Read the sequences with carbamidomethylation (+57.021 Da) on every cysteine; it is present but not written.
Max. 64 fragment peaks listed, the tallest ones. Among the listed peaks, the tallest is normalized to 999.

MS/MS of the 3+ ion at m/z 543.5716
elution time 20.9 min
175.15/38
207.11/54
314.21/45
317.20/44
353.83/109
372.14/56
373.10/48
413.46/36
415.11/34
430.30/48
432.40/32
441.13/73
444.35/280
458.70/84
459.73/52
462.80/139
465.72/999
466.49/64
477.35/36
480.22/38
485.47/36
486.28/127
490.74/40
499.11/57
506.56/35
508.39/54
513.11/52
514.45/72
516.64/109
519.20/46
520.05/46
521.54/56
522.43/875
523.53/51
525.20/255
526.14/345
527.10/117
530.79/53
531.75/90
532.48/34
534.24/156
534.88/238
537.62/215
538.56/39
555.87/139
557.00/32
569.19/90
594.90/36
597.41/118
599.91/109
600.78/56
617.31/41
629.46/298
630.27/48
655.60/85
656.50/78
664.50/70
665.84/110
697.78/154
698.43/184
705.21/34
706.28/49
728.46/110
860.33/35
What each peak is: y1 +R at 175.15, y3 +HE at 441.13, y4 +Q at 569.19, y5 +H at 706.28, y9++ at 555.87, y10++ +M[+15.9949] at 629.46, y11++ +H at 697.78, y11+++ at 465.72, b3 +SFH at 372.14, b4 +M[+15.9949] at 519.20, b6 +GE at 705.21, b9++ +AFH at 530.79, b10++ +Q at 594.90, a2 at 207.11, precursor-H2O+++ at 537.62
Shortlist:
  SFHM[+15.9949]GEAFHQHER	secure
Modified residues: oxidation on M4
Molecular formula: C70H97N23O21S
Calculated mass: 1627.6950 Da
Mass error: -1.2 ppm
Share of listed intensity explained: 32%
Species: Escherichia coli
Neutral mass: 1627.693 Da
Order taken from the database: S1-F2, G5-E6, A7-F8, H11-E12

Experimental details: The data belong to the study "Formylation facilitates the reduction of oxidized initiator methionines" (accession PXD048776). Derived from Escherichia coli. Sample conditions: method: C18 nanoLC, Orbitrap Fusion Lumos, positive mode, DDA CID. The proteins had been digested by trypsin. Ions fragmented via CID. Low-resolution MS/MS; allow 0.5 m/z on fragment masses.